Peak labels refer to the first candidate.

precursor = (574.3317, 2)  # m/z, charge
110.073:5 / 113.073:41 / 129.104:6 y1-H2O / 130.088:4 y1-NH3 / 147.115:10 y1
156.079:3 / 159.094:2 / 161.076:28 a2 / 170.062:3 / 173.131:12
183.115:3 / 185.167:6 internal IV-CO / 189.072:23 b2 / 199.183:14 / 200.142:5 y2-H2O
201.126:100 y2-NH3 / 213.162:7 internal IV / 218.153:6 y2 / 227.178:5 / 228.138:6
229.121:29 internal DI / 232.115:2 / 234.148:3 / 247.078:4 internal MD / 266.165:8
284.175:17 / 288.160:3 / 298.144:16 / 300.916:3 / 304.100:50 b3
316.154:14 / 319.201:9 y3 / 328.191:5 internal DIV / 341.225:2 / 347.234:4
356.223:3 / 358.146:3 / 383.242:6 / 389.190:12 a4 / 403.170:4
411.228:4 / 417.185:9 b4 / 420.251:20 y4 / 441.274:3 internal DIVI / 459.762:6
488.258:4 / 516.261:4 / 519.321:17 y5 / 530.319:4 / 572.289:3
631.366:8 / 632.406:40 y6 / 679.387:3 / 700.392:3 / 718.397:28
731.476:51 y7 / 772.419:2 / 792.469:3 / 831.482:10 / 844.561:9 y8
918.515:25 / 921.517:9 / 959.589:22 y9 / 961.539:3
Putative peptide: GMDIVIVTTAK
Assignment confidence: near certain
Also possible: -
Modified residues: none
Elemental formula: C50H90N12O16S
Calculated monoisotopic mass: 1146.6318 Da
Share of listed intensity explained: 61%
Bonds covered: 9 of 10
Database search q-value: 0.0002
Source protein: Large ribosomal subunit protein uL5 (rplE, A0AAW9KBD3)
Protein positions: 151-161
Observed mass: 1146.649 Da
Residues the ladder does not order: G1-M2

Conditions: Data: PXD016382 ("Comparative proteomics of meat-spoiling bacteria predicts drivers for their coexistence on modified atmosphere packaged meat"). Protein cleavage by trypsin. Fragmentation was carried out by HCD, with Q Exactive HF-X as the instrument.